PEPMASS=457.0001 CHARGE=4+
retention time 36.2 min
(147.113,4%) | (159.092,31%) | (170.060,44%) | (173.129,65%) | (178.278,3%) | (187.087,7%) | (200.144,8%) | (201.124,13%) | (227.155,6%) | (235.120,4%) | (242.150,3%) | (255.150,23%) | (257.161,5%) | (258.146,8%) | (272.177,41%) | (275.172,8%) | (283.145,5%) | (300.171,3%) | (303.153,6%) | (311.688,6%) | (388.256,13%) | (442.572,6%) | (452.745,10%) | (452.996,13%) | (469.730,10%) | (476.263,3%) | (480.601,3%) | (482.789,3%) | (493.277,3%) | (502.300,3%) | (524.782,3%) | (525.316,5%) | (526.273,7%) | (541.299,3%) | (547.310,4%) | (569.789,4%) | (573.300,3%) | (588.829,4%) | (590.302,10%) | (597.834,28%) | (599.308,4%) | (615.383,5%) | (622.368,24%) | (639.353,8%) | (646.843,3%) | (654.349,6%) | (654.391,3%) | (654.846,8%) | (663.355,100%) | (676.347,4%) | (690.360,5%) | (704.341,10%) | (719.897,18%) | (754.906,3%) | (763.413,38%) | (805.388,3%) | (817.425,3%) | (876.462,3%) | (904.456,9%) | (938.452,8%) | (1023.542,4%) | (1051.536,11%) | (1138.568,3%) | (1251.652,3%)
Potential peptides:
* WISIMTERSVPHLQK, 99%
Calculated mass: 1823.9716 Da
Share of listed intensity explained: 67%
Bonds covered: 11 of 14
Measured neutral mass: 1823.971 Da
Order taken from the database: W1-I2, R8-V10
Explained peaks:
  663.355 y11^2
  173.129 IS-CO internal
  272.177 a2
  763.413 y13^2
  159.092 imm(W)
  597.834 y10^2
  622.368 y5
  719.897 y12^2
  201.124 IS internal
  452.996 precursor-NH3^4+i
  388.256 y3
  452.745 precursor-NH3^4
  275.172 y2
  258.146 y2-NH3
  654.846 y11-NH3^2
  654.349 y11-H2O^2
  311.688 y5^2
  442.572 y11^3
  257.161 y2-H2O
  525.316 y4
  147.113 y1
  547.310 y9^2
  235.120 PH internal
  588.829 y10-H2O^2
  754.906 y13-NH3^2
  300.171 b2
  242.150 LQ internal
  476.263 PHLQ internal
  482.789 y8^2

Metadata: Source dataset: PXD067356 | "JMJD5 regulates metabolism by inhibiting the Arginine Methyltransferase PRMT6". Species listed for the study: Homo sapiens and Mus musculus. Recorded for this sample: genotype: JMJD5 catalytically dead mutant. The protein sample was treated with trypsin for digestion. Instrument: Orbitrap Fusion Lumos; fragmentation: HCD.